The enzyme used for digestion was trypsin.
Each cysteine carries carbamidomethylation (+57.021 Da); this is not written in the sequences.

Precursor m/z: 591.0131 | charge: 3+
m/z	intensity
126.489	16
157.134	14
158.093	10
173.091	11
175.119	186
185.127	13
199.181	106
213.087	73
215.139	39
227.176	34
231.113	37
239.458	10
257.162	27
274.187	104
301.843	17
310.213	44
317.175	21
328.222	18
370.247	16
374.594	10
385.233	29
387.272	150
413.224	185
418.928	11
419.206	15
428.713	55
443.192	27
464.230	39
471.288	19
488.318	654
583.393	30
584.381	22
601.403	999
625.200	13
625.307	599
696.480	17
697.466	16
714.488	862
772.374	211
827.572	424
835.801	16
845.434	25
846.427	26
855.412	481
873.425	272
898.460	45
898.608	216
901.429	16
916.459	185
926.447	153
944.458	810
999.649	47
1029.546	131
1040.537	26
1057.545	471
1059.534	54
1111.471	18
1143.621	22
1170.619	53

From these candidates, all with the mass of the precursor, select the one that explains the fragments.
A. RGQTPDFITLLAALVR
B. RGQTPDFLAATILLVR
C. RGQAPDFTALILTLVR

Option C: RGQAPDFTALILTLVR.

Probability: 0.99
Peak assignments: 157.13 is int. AL-CO; 158.09 is y1-NH3; 173.09 is int. TA; 175.12 is y1; 185.13 is int. AL; 199.18 is int. LI-CO; 213.09 is int. PD; 215.14 is int. LT; 227.18 is int. LI; 257.16 is y2-NH3; 274.19 is y2; 310.21 is int. ILT-H2O; 328.22 is int. ILT; 370.25 is y3-NH3; 385.23 is a4; 387.27 is y3; 413.22 is b4; 471.29 is y4-NH3; 488.32 is y4; 583.39 is y5-H2O; 584.38 is y5-NH3; 601.40 is y5; 625.31 is b6; 696.48 is y6-H2O; 697.47 is y6-NH3; 714.49 is y6; 772.37 is b7; 827.57 is y7; 855.41 is b8-H2O; 873.43 is b8; 898.61 is y8; 916.46 is a9; 926.45 is b9-H2O; 944.46 is b9; 999.65 is y9; 1029.55 is a10; 1057.55 is b10; 1170.62 is b11